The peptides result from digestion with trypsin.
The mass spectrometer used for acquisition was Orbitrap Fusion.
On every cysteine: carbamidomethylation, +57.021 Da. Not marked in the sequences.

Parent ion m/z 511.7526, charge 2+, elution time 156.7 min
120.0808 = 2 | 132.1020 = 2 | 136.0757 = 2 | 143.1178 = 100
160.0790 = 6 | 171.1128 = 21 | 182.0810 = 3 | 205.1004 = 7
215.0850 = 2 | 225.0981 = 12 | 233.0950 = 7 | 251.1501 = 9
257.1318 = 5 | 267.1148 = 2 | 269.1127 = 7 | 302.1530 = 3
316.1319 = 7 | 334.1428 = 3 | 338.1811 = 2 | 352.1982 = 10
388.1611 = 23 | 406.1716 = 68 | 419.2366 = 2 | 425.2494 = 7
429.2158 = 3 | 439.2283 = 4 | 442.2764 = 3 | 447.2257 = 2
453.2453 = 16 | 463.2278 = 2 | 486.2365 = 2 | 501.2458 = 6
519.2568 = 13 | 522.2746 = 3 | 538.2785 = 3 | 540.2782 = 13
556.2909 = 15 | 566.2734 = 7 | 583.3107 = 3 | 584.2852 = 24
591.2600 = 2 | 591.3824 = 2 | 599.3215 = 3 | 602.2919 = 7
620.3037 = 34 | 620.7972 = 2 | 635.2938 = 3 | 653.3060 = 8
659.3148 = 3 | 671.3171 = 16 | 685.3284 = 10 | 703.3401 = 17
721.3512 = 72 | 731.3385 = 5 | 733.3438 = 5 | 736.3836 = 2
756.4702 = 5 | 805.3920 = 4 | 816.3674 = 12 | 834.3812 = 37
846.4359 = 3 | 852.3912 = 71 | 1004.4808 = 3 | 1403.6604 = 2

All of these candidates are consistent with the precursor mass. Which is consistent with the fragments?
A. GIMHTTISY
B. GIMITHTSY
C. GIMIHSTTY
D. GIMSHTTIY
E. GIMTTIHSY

GIMTTIHSY, listed as E.

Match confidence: 99%
Assignments: immonium Y (136.0757); a(2) (143.1178); b(2) (171.1128); y(1) (182.0810); internal MT-28 (205.1004); internal MT-18 (215.0850); internal HS (225.0981); internal MT (233.0950); internal IH (251.1501); y(2) (269.1127); b(3) (302.1530); internal MTT-18 (316.1319); internal MTT (334.1428); internal IHS (338.1811); internal TIH (352.1982); y(3)-18 (388.1611); y(3) (406.1716); internal TIHS (439.2283); internal IMTT (447.2257); internal TTIH (453.2453); b(5)-18 (486.2365); y(4)-18 (501.2458); y(4) (519.2568); b(6)-18 (599.3215); y(5)-18 (602.2919); y(5) (620.3037); y(6)-18 (703.3401); y(6) (721.3512); b(7)-18 (736.3836); y(7)-18 (834.3812); y(7) (852.3912)